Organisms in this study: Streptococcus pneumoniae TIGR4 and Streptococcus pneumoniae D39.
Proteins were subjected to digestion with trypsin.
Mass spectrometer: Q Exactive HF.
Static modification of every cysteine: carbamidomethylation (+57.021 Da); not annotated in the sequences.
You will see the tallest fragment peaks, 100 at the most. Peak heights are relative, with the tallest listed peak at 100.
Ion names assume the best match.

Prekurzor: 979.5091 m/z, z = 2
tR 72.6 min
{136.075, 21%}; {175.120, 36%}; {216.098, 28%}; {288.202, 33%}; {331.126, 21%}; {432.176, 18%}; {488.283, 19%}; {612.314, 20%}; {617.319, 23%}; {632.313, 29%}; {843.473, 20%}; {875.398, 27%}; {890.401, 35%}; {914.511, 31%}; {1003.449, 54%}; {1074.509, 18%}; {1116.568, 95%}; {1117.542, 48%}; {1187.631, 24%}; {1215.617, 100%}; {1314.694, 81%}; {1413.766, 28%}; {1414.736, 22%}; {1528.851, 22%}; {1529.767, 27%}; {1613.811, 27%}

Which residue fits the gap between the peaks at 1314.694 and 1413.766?
The distance between the peaks is 99.072, which fits the residue mass of valine (V), 99.068.

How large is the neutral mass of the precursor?
The neutral mass is 1957.004 Da, from (m/z − 1.00728) × 2.

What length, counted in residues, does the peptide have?
17 residues long.

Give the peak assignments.
y1	175.12
y2	288.20
y4	488.28
y5	617.32
y7	875.40
y8	1003.45
y9	1116.57
y10	1215.62
y11	1314.69
y12	1413.77
int TN	216.10
int NTD	331.13

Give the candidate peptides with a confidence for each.
LTNTDVVVLQEEEAELR (secure, 99%)

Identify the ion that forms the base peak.
m/z 1215.617 is identified as y10, representing the last 10 residues (VLQEEEAELR), charge 1+.

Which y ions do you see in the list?
y1, y2, y4, y5, y7, y8, y9, y10, y11 and y12.

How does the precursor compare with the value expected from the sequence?
We calculate m/z 979.5075, so the error is +1.7 ppm.